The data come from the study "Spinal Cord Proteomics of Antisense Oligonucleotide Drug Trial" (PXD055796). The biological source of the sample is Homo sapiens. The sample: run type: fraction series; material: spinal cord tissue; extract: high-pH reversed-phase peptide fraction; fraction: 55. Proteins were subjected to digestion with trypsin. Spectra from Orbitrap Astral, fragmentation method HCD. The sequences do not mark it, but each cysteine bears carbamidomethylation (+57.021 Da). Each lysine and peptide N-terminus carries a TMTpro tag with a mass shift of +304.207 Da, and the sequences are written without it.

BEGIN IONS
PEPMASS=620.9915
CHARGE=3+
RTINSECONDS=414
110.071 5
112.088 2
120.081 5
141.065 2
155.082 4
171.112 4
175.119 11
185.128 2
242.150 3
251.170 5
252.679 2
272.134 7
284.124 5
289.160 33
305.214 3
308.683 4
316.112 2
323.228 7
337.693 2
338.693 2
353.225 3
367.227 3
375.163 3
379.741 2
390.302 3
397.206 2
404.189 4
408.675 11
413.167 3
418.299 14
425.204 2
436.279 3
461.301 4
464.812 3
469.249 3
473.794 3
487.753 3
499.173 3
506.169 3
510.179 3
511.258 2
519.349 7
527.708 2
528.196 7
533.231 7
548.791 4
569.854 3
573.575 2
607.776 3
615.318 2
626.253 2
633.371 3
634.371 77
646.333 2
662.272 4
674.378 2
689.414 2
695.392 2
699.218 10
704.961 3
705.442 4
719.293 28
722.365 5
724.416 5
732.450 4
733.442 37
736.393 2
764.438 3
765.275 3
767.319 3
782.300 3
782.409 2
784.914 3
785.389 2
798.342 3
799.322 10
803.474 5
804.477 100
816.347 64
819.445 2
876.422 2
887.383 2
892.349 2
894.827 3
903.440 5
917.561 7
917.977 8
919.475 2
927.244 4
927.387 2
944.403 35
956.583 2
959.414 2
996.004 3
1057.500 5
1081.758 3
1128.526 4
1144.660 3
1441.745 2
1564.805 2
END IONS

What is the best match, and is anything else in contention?
  LTDVAIGAPGEEDNR	firm, 99%

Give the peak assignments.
{"804.477": "b5", "634.371": "b3", "816.347": "y7", "733.442": "b4", "944.403": "y9", "289.160": "y2", "719.293": "y6", "418.299": "b1", "408.675": "y7^2+", "175.119": "y1", "799.322": "y7-17", "519.349": "b2", "533.231": "y4", "917.561": "b6", "272.134": "y2-17", "528.196": "int PGEED", "1057.500": "y10", "284.124": "int PGE", "662.272": "y5", "155.082": "int PG", "171.112": "int VA", "705.442": "a4", "404.189": "y3", "1128.526": "y11", "305.214": "whole tag", "242.150": "int AIG", "798.342": "y7-18", "413.167": "int PGEE", "390.302": "a1", "185.128": "int AI", "615.318": "precursor-17^3+", "956.583": "b7-18", "112.088": "immonium R-17", "927.387": "y9-17", "316.112": "int GEE", "887.383": "y8"}

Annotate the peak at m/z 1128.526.
m/z 1128.526 is labelled y11, which refers to the last 11 residues (AIGAPGEEDNR), charge 1+.